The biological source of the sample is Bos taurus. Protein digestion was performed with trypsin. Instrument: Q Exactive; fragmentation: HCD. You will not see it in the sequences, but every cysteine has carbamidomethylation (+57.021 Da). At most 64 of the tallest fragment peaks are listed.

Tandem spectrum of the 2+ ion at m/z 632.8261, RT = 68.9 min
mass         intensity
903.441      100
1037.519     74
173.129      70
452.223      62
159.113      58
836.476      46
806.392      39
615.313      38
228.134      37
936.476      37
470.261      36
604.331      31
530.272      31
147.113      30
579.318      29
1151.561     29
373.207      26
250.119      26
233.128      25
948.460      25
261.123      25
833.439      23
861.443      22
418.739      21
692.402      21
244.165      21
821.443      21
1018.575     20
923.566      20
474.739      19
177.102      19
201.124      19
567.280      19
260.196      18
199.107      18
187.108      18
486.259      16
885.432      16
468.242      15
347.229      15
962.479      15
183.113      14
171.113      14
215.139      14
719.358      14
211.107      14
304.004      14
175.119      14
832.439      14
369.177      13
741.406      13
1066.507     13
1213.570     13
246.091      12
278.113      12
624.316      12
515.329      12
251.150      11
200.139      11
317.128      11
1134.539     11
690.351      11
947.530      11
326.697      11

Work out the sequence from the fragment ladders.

Precursor: m/z 632.8261; charge: 2+; neutral mass: 1263.638 Da.

y-ion ladder, read starting at the C-terminus, from H2O plus a proton (19.018):
y1 147.113: +128.095 = K
y2 260.196: +113.083 = L/I
y3 347.229: +87.033 = S
y5 579.318: +232.089 = possibly M + T
y6 692.402: +113.084 = L/I
y7 821.443: +129.041 = E
y8 936.476: +115.033 = D
y9 1037.519: +101.043 = T
y10 1151.561: +114.042 = N
What is left from the last y ion to MH+: 113.08 = L/I

The steps fix LNTDEL[232.089 Da]SLK, where a mass stands for residues that they leave open. Each L may be isoleucine.

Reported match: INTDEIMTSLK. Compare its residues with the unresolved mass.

232.089 = MT (calculated 232.088)
Whole peptide: calculated 1263.638 Da, measured 1263.638.

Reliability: 99%
Assignments: {"147.113": "y1", "200.139": "a2", "211.107": "b2-NH3", "228.134": "b2", "260.196": "y2", "347.229": "y3", "567.280": "y10-H2O++", "579.318": "y5", "624.316": "precursor-NH3++", "692.402": "y6", "821.443": "y7", "936.476": "y8", "1037.519": "y9", "1134.539": "y10-NH3", "1151.561": "y10"}